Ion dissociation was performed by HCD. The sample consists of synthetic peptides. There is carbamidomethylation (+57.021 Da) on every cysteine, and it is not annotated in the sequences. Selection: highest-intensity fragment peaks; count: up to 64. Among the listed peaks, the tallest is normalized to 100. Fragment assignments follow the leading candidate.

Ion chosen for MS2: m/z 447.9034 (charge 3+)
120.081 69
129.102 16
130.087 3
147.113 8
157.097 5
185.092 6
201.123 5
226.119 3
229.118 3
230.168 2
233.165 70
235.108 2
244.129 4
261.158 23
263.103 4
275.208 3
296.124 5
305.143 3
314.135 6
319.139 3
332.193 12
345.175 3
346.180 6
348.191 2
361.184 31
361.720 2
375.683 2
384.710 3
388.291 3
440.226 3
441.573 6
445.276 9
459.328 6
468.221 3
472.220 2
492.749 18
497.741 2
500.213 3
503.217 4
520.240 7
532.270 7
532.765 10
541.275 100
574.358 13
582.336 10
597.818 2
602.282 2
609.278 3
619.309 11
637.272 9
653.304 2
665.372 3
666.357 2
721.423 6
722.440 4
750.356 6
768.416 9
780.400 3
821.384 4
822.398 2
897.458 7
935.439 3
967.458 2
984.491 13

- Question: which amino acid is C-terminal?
  Lysine, symbol K.

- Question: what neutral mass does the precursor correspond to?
  1340.688 Da, obtained as 3 × (m/z − 1.00728).

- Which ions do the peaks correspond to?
  147.113: y1 +K
332.193: y3 +AN
445.276: y4 +I
582.336: y5 +H
768.416: y6 +W
384.710: y6^2
897.458: y7 +E
984.491: y8 +S
492.749: y8^2
361.184: y9^3 +P
597.818: y10^2 +L
261.158: b2 +FL
541.275: b9^2
129.102: y1-18
130.087: y1-17
244.129: y2-17
440.226: y7-18^2
967.458: y8-17
532.765: y9-17^2
532.270: b9-18^2
233.165: a2
157.097: int PS-28
185.092: int PS
296.124: int PSE-18
314.135: int PSE
500.213: int PSEW
637.272: int PSEWH
750.356: int PSEWHI
120.081: Imm-F

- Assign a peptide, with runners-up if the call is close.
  {"FLPSEWHIANK": "almost certain, 99%"}